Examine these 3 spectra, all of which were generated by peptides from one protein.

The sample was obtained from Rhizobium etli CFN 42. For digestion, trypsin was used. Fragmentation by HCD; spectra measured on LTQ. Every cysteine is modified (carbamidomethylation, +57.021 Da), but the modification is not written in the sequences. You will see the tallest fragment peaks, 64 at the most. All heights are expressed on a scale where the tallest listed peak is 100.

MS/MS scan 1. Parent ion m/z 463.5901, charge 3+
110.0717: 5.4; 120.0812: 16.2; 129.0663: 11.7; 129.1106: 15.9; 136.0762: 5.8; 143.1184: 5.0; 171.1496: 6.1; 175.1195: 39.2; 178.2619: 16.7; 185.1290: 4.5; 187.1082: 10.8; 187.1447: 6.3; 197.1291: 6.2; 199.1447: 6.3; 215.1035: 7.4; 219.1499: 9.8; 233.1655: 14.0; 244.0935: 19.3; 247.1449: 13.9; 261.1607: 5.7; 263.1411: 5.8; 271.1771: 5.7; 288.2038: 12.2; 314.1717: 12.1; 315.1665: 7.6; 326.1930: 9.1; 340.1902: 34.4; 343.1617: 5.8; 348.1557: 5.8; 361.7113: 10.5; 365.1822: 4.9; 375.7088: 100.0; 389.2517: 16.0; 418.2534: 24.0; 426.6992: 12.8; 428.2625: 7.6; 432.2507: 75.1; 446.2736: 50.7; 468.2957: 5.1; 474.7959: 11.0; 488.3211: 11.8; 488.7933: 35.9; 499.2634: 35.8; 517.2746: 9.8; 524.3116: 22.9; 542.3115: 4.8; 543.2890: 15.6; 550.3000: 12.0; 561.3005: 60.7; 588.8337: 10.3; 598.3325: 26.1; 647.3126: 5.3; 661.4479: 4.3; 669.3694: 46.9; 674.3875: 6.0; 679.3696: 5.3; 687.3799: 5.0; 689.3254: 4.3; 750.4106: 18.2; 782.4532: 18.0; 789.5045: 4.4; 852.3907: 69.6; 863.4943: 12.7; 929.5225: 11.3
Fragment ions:
175.12 y1
517.27 y5
687.38 y7
129.07 b2
244.09 b3
343.16 b4
499.26 y5-H2O
598.33 y6-H2O
669.37 y7-H2O
782.45 y8-H2O
315.17 a4
314.17 int. DVV
120.08 imm(F)
Leading candidate: GADVVFIAVGTPSR
Probability correct: 98%

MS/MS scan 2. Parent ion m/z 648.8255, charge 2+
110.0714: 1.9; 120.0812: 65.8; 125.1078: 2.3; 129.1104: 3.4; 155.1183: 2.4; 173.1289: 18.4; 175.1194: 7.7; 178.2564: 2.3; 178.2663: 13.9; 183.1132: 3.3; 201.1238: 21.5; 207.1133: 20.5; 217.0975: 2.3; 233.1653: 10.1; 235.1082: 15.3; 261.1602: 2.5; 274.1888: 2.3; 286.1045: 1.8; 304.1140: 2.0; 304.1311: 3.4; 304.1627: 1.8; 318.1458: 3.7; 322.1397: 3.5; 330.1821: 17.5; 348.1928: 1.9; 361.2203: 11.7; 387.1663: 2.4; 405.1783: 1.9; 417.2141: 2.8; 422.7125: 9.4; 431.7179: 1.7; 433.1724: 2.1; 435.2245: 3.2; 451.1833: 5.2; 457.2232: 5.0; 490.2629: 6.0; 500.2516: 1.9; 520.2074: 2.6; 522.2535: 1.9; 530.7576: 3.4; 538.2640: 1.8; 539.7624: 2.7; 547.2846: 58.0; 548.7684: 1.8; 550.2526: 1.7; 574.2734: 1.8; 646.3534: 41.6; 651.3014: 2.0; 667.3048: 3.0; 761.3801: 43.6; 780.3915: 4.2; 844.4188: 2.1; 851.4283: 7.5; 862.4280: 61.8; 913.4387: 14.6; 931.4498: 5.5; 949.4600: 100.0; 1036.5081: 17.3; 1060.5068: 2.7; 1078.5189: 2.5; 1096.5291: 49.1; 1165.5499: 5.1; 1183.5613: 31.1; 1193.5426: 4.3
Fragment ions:
175.12 y1
274.19 y2
361.22 y3
490.26 y4
547.28 y5
646.35 y6
761.38 y7
862.43 y8
431.72 y8++
949.46 y9
1096.53 y10
548.77 y10++
1183.56 y11
201.12 b2
348.19 b3
435.22 b4
651.30 b6
844.42 y8-H2O
422.71 y8-H2O++
931.45 y9-H2O
1078.52 y10-H2O
539.76 y10-H2O++
1165.55 y11-H2O
183.11 b2-H2O
330.18 b3-H2O
417.21 b4-H2O
173.13 a2
207.11 int. SF-CO
217.10 int. SF-H2O
235.11 int. SF
286.10 int. STD-H2O
304.11 int. STD
304.13 int. SFS-H2O
322.14 int. SFS
451.18 int. FSTD
120.08 imm(F)
Leading candidate: LSFSTDVGESVR
Probability correct: 99%

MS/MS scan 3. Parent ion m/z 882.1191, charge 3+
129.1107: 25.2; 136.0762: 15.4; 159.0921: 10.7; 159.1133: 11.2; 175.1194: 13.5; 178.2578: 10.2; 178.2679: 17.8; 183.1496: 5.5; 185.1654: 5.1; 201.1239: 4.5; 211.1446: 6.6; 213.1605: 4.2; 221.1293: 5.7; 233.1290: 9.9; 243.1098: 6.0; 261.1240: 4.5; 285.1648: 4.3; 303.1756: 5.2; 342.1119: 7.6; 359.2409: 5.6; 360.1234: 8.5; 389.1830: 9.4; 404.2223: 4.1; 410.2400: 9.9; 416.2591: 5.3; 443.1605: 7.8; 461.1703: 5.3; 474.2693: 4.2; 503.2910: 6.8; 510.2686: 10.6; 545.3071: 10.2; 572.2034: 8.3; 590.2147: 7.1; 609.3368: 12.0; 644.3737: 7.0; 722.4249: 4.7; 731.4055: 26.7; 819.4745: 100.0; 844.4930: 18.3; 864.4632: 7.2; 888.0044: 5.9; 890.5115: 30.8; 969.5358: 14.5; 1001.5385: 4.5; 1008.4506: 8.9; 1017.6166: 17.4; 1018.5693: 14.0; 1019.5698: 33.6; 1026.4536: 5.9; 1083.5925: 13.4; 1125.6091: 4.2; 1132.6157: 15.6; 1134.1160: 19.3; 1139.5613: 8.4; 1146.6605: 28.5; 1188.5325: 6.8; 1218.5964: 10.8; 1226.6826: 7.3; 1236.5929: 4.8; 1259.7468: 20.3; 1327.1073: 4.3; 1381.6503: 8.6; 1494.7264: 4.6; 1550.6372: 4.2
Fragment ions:
175.12 y1
510.27 y4
609.34 y5
722.42 y6
819.47 y7
410.24 y7++
890.51 y8
1018.57 y9
1132.62 y10
888.00 y15++
969.54 y16++
1083.59 y18++
1134.12 y19++
1026.45 b8
1236.59 b10
1001.54 y9-NH3
1125.61 y19-NH3++
360.12 b3-H2O
461.17 b4-H2O
590.21 b5-H2O
1008.45 b8-H2O
1218.60 b10-H2O
1381.65 b11-H2O
1494.73 b12-H2O
183.15 int. PL-CO
185.17 int. LV-CO
211.14 int. PL
213.16 int. LV
243.11 int. NQ
136.08 imm(Y)
Leading candidate: ETM[Oxidation]TEVYRPLYLNQAPLVFTSR
Probability correct: 99%

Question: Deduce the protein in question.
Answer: UDP-glucose 6-dehydrogenase (rkpK, Q2K584).

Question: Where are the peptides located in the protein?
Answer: LSFSTDVGESVR (60-71), GADVVFIAVGTPSR (72-85), ETMTEVYRPLYLNQAPLVFTSR (175-196).

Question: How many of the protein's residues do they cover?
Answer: Residue count: 48 covered of 435 total (11%).